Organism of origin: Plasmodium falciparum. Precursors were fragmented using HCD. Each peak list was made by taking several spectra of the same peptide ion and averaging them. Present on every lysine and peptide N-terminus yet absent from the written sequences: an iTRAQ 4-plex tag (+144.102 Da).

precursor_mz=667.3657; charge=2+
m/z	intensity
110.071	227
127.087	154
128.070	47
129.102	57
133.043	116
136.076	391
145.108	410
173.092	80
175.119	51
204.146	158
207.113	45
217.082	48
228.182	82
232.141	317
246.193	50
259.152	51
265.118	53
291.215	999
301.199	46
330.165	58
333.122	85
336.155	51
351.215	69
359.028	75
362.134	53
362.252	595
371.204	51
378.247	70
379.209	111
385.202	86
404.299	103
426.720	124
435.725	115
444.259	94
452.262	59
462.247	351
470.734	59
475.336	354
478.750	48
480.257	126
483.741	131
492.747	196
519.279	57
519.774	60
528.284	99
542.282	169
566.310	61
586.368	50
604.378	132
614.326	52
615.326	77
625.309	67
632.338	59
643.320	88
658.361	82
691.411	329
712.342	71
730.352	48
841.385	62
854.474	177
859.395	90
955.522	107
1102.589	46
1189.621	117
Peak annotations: 291.215 [y1 +K], 362.252 [y2 +A], 475.336 [y3 +L], 604.378 [y4 +E], 691.411 [y5 +S], 854.474 [y6 +Y], 955.522 [y7 +T], 1102.589 [y8 +F], 232.141 [b1 +S], 379.209 [b2 +F], 480.257 [b3 +T], 643.320 [b4 +Y], 730.352 [b5 +S], 859.395 [b6 +E], 586.368 [y4-H2O], 462.247 [b3-H2O], 625.309 [b4-H2O], 712.342 [b5-H2O], 841.385 [b6-H2O], 204.146 [a1], 351.215 [a2], 452.262 [a3], 615.326 [a4], 658.361 [precursor-H2O^2], 217.082 [int(SE)], 265.118 [int(TY)], 330.165 [int(SEL)], 136.076 [immonium Y], 145.108 [cleaved tag]
Peptide call: SFTYSELAK (prob. 99%)
PTMs: only the fixed ones
Calculated mass: 1332.7169 Da
Matched intensity: 65%